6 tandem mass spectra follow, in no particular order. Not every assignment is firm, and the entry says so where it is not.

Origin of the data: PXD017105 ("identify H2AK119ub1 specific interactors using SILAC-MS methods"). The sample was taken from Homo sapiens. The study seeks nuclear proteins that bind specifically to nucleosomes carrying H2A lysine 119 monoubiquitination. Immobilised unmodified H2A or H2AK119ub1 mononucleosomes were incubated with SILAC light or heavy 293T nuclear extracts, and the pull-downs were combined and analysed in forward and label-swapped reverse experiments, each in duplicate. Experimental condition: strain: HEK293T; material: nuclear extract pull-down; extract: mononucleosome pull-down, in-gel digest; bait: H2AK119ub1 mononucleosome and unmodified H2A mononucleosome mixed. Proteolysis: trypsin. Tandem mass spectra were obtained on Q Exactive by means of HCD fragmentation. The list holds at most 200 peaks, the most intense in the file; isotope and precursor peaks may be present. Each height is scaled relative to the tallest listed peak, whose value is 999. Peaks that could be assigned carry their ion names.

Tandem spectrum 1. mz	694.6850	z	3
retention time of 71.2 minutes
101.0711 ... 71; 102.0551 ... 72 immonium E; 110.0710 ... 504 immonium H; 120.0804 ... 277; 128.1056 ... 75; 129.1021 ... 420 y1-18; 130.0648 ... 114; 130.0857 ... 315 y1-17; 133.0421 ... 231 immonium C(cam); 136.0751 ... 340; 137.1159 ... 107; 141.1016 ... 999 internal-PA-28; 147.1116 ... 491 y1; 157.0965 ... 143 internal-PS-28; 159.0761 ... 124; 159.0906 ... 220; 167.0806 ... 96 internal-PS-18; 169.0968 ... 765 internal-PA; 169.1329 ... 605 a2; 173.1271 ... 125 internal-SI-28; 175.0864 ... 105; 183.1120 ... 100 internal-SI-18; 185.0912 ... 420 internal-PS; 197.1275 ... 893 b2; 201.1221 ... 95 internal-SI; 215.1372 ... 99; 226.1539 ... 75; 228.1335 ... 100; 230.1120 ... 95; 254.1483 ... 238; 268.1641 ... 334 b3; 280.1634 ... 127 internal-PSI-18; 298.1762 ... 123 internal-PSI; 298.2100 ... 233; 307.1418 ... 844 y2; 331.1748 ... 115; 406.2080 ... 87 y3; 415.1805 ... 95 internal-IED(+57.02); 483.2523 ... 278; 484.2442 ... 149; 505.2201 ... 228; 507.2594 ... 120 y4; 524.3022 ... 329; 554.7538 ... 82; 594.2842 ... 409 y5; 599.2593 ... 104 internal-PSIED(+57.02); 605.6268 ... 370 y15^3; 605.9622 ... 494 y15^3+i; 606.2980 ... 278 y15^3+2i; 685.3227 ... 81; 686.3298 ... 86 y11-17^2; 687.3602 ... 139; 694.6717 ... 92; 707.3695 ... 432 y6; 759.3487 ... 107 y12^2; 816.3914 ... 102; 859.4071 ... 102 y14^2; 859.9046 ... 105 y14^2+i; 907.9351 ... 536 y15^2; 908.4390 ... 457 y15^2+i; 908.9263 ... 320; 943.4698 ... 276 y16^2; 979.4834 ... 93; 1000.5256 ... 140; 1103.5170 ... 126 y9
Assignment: VPAPSIED(+57.02)IC(+57.02)HVLSTVC(+57.02)K - 0.25; VPAPSIEDIC(+57.02)H(+57.02)VLSTVC(+57.02)K - 0.25; VPAPSIE(+57.02)DIC(+57.02)HVLSTVC(+57.02)K - 0.20
The fragments leave the site open.

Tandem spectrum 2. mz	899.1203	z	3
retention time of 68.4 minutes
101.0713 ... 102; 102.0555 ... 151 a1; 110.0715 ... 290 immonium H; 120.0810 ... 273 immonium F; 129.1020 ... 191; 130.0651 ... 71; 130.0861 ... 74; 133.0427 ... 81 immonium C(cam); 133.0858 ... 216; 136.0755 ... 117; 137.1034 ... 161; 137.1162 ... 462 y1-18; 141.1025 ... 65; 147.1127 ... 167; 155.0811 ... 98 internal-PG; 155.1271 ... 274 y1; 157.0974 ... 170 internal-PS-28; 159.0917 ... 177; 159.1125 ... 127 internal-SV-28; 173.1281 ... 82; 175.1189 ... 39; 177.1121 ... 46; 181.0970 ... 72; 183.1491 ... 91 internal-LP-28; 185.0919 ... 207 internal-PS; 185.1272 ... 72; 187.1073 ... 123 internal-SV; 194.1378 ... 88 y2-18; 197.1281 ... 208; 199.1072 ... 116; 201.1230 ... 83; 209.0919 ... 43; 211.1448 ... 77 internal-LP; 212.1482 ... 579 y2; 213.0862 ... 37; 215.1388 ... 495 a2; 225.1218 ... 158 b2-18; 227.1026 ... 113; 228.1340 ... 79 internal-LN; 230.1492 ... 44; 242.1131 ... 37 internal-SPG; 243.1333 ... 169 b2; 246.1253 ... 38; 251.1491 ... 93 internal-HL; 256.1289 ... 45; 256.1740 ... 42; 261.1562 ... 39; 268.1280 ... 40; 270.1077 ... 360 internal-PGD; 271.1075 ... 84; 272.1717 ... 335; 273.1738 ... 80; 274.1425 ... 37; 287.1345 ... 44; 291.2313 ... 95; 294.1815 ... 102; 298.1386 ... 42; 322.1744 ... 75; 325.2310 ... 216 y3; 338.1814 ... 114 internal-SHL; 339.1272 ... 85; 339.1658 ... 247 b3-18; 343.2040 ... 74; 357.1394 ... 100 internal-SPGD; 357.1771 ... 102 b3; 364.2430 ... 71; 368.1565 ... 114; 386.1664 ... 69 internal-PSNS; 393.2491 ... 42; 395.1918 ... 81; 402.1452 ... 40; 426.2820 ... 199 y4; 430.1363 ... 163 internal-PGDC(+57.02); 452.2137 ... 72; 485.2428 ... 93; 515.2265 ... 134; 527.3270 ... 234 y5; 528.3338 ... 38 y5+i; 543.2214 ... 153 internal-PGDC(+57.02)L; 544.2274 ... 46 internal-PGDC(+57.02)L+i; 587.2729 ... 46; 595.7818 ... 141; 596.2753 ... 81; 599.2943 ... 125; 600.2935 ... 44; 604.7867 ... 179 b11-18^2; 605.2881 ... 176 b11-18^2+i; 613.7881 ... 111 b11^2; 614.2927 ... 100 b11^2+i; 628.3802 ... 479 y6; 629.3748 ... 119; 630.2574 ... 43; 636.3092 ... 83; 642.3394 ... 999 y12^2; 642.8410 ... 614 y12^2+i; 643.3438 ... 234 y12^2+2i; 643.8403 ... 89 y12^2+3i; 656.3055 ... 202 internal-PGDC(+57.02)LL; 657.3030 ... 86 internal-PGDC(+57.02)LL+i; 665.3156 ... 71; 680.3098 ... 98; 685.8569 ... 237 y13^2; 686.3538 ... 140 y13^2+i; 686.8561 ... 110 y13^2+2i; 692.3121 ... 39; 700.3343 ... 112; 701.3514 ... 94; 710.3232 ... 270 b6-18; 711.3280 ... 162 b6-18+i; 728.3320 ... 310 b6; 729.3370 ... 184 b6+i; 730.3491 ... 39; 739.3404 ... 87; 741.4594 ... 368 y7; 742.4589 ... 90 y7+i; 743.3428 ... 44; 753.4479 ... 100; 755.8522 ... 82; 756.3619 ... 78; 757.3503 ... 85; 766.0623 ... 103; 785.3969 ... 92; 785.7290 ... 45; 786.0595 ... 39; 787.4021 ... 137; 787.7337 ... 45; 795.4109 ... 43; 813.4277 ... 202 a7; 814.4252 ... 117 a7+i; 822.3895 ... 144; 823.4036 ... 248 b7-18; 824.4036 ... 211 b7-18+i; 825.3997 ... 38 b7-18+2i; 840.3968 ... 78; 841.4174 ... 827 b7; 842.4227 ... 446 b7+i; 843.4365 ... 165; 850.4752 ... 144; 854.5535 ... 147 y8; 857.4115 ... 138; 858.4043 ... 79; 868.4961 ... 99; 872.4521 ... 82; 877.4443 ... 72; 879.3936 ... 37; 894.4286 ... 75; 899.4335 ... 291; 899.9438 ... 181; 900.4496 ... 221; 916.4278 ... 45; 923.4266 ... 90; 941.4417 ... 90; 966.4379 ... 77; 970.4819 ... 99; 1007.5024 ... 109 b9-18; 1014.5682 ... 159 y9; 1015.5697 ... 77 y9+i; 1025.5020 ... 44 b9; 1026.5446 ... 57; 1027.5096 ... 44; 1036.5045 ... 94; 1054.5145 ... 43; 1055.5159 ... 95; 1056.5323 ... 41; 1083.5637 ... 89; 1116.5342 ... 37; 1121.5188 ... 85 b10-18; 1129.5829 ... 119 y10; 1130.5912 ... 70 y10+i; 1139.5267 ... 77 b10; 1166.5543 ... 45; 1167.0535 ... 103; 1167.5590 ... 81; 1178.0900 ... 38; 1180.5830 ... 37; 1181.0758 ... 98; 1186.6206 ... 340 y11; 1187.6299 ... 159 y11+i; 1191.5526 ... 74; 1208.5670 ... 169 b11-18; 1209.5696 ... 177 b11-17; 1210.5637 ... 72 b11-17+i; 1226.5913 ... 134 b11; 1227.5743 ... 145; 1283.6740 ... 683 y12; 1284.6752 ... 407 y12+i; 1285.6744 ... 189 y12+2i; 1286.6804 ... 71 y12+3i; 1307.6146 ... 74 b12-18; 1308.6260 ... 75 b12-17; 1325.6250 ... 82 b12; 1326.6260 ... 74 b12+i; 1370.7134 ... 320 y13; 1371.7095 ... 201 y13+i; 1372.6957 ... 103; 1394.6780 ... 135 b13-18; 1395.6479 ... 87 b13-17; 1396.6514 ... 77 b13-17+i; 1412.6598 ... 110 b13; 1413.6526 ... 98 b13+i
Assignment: ELNFSHLPSNSVSPGDC(+57.02)LLTTTLGK(+8.01) - 0.99
Residues whose order the peaks leave open: E1-L2, F4-H6, P8-S9

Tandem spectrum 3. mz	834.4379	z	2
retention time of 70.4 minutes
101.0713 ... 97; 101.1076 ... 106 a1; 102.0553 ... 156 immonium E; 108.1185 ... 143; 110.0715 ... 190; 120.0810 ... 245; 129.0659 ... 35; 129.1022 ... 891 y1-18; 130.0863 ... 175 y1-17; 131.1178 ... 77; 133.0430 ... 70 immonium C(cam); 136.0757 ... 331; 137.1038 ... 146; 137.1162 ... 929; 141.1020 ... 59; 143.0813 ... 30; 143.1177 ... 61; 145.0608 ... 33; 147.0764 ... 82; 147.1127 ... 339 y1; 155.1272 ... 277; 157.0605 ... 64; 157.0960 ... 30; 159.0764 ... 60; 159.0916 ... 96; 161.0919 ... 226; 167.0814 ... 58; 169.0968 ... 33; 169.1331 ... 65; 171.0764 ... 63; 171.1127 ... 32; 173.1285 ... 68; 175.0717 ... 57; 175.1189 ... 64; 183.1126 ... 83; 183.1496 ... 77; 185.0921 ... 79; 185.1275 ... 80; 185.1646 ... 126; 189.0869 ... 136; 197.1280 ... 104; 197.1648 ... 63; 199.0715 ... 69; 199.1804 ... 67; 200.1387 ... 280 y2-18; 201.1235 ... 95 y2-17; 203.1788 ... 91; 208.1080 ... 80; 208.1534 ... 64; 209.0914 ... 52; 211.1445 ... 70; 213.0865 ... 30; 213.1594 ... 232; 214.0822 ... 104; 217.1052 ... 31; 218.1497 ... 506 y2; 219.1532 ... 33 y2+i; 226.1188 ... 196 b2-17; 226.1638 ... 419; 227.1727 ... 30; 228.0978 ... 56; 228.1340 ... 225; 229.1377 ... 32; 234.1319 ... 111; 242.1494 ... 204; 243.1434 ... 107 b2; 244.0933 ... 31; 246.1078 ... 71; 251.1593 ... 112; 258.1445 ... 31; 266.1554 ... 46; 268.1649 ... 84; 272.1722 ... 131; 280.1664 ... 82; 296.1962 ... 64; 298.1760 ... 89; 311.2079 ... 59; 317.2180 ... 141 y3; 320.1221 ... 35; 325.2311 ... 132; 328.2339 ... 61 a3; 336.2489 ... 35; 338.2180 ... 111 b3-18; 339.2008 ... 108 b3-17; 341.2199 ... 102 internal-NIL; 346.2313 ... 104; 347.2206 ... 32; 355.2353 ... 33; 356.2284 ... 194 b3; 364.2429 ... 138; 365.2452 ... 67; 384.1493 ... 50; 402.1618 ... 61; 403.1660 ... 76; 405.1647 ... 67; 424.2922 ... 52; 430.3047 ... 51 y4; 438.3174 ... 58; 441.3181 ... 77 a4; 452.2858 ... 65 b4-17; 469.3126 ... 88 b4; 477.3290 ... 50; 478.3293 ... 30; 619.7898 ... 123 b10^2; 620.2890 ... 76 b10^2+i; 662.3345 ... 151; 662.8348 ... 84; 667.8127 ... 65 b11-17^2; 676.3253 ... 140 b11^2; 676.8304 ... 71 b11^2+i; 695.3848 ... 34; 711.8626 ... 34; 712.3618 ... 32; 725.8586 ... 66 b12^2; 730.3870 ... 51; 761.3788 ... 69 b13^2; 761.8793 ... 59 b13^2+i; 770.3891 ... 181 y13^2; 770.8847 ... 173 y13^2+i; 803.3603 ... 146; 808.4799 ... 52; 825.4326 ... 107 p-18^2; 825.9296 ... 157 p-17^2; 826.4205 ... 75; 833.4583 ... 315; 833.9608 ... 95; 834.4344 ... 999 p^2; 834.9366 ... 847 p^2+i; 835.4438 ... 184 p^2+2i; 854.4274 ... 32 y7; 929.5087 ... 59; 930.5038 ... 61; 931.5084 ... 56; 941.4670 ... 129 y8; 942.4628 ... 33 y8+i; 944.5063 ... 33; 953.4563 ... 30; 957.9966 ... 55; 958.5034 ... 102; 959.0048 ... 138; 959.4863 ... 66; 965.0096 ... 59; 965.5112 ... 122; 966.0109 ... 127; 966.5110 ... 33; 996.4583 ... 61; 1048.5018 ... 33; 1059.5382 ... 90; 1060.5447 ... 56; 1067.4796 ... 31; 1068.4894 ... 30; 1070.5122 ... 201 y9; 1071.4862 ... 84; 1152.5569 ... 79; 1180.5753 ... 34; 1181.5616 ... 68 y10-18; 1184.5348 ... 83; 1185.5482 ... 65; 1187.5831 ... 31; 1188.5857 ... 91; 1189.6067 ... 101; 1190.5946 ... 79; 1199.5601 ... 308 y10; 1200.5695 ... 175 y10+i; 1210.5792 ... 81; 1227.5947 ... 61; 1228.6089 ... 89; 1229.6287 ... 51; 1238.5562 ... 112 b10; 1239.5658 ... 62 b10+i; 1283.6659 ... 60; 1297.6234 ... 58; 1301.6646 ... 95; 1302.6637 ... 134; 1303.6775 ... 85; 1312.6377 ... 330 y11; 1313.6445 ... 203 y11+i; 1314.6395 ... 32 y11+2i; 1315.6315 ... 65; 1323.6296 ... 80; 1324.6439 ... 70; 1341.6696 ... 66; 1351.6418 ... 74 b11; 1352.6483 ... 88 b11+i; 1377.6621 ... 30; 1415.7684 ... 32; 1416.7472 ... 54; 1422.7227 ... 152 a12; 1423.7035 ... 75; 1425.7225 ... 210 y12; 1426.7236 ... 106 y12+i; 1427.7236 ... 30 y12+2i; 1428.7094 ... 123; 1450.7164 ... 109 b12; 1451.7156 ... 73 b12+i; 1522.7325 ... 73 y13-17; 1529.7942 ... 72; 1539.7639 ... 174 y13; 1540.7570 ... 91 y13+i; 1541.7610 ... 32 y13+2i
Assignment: KNILEESLC(+57.02)ELVAK plus a sodium ion in place of a proton (+21.982 Da), site not determined - 0.90

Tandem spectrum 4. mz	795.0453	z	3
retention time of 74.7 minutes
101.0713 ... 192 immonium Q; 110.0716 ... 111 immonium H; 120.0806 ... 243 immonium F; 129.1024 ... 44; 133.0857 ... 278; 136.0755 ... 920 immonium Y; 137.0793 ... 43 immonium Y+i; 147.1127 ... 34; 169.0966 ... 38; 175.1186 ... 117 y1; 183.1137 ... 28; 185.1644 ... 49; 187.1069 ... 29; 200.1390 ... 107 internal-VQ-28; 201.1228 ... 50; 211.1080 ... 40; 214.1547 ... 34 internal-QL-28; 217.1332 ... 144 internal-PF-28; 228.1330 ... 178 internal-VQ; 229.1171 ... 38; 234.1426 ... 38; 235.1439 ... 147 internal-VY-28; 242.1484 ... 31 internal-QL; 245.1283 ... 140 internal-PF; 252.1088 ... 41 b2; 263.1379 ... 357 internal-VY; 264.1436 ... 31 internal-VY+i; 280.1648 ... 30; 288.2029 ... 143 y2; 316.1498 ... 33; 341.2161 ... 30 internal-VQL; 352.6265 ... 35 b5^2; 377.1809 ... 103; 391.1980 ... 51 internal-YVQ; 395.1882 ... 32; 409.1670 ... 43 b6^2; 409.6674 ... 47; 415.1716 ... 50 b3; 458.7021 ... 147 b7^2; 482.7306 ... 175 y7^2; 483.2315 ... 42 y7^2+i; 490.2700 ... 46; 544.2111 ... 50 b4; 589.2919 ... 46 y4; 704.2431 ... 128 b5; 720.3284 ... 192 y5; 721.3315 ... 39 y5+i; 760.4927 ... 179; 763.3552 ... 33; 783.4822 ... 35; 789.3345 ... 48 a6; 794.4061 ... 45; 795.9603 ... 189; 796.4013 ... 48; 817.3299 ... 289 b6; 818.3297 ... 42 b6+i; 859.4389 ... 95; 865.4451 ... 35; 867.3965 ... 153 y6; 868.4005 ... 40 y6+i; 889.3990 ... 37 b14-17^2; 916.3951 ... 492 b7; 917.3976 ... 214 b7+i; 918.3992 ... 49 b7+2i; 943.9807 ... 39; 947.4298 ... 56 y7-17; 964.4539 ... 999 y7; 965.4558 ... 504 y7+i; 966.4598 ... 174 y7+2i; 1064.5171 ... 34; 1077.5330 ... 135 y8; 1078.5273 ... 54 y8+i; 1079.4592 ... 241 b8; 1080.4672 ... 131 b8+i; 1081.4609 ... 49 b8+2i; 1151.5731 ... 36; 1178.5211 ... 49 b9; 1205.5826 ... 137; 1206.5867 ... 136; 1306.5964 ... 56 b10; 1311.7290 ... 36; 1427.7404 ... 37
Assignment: HNYEC(+57.02)LVYVQLPFMED(+57.02)LR - 0.40; HNYEC(+57.02)LVYVQLPFME(+57.02)DLR - 0.35
The fragments leave the site open.

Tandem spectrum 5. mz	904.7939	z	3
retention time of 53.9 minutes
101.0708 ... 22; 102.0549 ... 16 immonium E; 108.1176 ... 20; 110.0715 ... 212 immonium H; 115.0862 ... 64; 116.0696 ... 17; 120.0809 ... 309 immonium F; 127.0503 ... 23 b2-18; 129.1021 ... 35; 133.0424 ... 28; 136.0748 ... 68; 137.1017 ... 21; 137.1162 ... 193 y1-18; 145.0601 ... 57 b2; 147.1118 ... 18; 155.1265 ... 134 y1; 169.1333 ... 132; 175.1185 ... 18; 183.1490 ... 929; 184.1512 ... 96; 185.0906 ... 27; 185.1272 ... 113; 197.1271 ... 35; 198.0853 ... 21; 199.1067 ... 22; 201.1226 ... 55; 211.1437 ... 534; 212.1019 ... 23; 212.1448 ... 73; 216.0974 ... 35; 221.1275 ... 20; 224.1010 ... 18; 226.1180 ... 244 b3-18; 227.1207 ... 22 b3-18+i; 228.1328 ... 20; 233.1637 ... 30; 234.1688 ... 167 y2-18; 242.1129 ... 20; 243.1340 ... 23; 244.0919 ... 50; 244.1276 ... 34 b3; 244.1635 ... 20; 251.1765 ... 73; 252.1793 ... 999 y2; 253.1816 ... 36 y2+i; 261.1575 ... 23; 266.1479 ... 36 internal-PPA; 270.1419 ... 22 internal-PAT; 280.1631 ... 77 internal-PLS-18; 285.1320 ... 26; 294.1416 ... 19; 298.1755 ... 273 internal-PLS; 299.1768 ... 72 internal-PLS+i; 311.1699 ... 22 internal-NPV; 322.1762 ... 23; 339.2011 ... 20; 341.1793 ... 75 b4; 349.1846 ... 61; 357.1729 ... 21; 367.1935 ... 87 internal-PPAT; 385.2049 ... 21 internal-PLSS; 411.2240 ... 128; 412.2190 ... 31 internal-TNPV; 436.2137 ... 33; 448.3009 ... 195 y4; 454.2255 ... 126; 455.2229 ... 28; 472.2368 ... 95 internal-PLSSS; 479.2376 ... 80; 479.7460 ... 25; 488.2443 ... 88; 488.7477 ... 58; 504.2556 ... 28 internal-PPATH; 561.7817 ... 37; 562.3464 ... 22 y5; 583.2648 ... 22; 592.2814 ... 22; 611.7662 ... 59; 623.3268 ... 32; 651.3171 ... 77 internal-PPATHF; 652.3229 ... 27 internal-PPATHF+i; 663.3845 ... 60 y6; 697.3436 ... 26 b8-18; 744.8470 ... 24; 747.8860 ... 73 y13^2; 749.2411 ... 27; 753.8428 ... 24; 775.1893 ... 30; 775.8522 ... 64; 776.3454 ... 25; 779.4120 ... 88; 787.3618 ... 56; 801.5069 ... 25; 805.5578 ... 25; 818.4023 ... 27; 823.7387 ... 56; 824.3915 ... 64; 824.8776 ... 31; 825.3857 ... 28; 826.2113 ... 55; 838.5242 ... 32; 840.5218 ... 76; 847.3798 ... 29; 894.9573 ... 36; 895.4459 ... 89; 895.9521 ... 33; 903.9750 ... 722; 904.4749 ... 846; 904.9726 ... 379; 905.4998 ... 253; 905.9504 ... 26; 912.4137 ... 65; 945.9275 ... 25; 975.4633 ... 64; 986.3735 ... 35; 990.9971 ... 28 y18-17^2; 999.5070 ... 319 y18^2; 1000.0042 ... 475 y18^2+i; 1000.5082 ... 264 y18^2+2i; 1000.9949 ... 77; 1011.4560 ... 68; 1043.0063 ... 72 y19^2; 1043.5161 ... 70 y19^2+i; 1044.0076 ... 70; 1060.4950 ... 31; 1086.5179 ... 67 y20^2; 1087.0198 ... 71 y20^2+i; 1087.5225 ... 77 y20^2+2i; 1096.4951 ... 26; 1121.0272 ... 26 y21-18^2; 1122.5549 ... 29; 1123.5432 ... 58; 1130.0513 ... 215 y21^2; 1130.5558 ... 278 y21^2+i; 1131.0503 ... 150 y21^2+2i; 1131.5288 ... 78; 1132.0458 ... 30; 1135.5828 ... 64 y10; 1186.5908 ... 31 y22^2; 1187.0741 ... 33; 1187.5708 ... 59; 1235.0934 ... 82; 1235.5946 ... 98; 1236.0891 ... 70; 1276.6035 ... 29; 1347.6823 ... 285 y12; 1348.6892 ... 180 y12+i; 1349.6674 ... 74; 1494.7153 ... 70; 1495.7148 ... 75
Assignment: GSVPLSSSPPATHFPDETEITNPVPK(+8.01) - 0.99
Residues whose order the peaks leave open: G1-S2, P9-H13, P15-D16, E17-I20, P23-V24

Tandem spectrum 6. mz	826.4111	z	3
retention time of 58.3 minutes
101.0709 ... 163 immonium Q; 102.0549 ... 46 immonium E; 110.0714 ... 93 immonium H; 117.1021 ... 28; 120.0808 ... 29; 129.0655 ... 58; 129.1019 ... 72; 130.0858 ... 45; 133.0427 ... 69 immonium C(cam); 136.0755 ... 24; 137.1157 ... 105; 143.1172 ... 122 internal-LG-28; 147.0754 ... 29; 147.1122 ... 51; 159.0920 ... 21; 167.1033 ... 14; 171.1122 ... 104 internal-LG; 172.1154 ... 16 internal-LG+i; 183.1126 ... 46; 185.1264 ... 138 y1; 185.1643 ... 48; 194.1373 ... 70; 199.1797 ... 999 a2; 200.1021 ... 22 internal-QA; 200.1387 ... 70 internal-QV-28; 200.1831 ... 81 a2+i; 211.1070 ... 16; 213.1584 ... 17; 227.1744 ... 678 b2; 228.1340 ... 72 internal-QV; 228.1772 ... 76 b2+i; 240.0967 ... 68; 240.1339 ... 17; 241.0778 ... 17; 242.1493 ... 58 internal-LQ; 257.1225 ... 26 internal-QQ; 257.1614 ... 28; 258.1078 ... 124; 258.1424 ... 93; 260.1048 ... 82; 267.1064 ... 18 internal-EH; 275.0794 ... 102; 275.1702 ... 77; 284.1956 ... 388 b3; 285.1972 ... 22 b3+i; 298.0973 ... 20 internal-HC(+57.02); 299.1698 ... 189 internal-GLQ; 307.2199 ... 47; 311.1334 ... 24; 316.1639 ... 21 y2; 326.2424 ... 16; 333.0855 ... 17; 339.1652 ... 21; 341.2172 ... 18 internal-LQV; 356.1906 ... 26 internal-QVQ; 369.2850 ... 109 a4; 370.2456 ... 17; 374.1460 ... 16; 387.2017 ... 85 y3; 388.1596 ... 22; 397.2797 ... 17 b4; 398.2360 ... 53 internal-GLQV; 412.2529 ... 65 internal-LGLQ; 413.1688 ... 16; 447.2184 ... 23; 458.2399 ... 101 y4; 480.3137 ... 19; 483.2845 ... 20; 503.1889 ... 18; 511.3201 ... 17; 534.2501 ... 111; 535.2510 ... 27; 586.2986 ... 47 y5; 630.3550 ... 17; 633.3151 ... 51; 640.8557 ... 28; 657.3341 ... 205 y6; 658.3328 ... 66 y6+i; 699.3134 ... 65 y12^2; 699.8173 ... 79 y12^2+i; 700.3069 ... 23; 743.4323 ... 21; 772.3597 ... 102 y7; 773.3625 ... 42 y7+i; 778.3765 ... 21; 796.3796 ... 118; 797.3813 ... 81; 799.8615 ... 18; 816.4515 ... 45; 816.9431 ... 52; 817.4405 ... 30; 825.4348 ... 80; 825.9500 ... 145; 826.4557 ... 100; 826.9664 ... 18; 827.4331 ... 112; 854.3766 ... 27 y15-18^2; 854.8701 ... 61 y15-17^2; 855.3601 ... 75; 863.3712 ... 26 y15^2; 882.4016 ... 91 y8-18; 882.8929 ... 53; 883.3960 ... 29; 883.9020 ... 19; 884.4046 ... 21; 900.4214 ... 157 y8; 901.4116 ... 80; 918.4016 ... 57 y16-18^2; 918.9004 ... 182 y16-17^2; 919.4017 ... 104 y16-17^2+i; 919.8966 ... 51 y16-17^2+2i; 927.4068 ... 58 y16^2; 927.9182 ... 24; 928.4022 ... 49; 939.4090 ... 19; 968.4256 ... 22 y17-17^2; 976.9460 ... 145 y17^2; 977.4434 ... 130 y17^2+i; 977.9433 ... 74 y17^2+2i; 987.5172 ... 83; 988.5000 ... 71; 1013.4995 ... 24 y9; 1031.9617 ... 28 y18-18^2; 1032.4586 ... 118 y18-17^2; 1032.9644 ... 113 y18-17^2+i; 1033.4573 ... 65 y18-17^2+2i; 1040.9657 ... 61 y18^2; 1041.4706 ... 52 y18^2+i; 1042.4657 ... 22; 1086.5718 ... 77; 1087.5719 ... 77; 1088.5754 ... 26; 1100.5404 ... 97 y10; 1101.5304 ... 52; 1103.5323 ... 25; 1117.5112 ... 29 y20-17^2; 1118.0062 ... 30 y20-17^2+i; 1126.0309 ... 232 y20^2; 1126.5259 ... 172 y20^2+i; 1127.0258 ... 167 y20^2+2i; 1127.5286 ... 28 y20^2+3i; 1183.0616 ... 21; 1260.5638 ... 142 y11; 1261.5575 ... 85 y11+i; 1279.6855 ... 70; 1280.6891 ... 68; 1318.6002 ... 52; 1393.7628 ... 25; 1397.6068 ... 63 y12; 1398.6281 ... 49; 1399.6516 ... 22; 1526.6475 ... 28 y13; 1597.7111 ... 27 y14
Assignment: ILGLQVQQAEHC(+57.02)SIQDAQAAMR(+10.01) - 0.99
Residues whose order the peaks leave open: none